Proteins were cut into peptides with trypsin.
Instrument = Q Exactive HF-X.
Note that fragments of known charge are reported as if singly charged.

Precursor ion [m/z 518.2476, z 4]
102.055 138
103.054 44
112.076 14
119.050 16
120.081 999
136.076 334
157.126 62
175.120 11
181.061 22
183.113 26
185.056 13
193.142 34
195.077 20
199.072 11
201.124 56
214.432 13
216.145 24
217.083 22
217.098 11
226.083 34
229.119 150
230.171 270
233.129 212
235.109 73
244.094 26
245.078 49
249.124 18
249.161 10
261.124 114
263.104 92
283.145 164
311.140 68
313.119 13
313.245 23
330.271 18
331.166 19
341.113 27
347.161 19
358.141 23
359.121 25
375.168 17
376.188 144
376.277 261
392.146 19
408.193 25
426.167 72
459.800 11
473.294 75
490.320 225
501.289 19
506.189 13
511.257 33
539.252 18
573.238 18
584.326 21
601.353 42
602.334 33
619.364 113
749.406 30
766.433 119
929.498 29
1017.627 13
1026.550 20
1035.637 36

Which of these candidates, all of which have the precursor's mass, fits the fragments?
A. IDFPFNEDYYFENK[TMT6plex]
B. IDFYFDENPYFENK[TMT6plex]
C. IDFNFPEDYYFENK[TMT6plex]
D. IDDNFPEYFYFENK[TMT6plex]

B - IDFYFDENPYFENK[TMT6plex].

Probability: 99%
Fragment ions: 102.055 is imm(E) | 120.081 is imm(F) | 136.076 is imm(Y) | 201.124 is a2 | 217.083 is internal DE-CO | 226.083 is internal EN-H2O | 229.119 is b2 | 230.171 is tag ion | 233.129 is internal PY-CO | 235.109 is internal DF-CO | 244.094 is internal EN | 245.078 is internal DE | 261.124 is internal PY | 263.104 is internal DF | 283.145 is internal FY-CO | 311.140 is internal FY | 341.113 is internal DEN-H2O | 359.121 is internal DEN | 375.168 is internal NPY | 376.188 is b3 | 376.277 is y1 | 392.146 is internal FDE | 408.193 is internal PYF | 426.167 is internal DFY | 473.294 is y2-NH3 | 490.320 is y2 | 506.189 is internal FDEN | 511.257 is a4 | 539.252 is b4 | 573.238 is internal DFYF | 601.353 is y3-H2O | 602.334 is y3-NH3 | 619.364 is y3 | 749.406 is y4-NH3 | 766.433 is y4 | 929.498 is y5 | 1026.550 is y6